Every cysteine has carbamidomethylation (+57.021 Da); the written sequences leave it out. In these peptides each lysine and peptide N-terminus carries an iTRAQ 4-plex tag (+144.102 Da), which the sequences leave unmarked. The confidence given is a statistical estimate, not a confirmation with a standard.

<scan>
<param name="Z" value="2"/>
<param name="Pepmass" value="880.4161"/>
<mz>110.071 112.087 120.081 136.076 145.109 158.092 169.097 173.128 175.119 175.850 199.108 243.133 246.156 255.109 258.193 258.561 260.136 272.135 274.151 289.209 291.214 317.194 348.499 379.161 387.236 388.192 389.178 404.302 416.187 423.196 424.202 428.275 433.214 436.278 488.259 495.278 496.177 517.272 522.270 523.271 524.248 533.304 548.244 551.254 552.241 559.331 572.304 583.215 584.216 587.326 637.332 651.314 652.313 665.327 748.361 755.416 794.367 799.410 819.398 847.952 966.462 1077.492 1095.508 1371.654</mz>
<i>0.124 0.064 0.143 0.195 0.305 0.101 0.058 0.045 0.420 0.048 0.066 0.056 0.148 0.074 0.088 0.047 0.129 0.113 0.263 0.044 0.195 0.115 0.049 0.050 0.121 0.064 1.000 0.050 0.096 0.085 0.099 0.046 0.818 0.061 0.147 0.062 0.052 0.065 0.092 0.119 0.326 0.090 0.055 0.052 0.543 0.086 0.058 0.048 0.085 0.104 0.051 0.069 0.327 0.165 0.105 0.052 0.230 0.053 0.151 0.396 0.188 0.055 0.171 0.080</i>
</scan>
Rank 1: EDYIEFASLDGSNR [99%]
Modified residues: only the fixed ones
Elemental formula: C73[13C]3H114N19[15N]O28
Precursor mass error: -0.3 ppm
Intensity explained: 62%
Cleavages seen: 10 of 13
Order not shown by the fragments: S8-L9, G11-N13
Marked peaks:
112.09 → Imm-R-NH3
120.08 → Imm-F
136.08 → Imm-Y
145.11 → cleaved tag
158.09 → y1-NH3
175.12 → y1
243.13 → internal-IE
246.16 → a1
272.14 → y2-NH3
274.15 → b1
389.18 → b2
416.19 → y4-NH3
433.21 → y4
524.25 → a3
548.24 → y5
552.24 → b3
637.33 → a4
665.33 → b4
748.36 → y7
794.37 → b5
819.40 → y8
966.46 → y9
1077.49 → y10-H2O
1095.51 → y10
1371.65 → y12

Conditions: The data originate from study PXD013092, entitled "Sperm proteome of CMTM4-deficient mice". The biological material was derived from Mus musculus. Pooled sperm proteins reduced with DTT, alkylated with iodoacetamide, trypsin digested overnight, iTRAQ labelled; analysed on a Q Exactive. Conditions of this sample: material: sperm; itraq mix: Cmtm4 knockout and wild type. Digestion: trypsin. MS used: Q Exactive.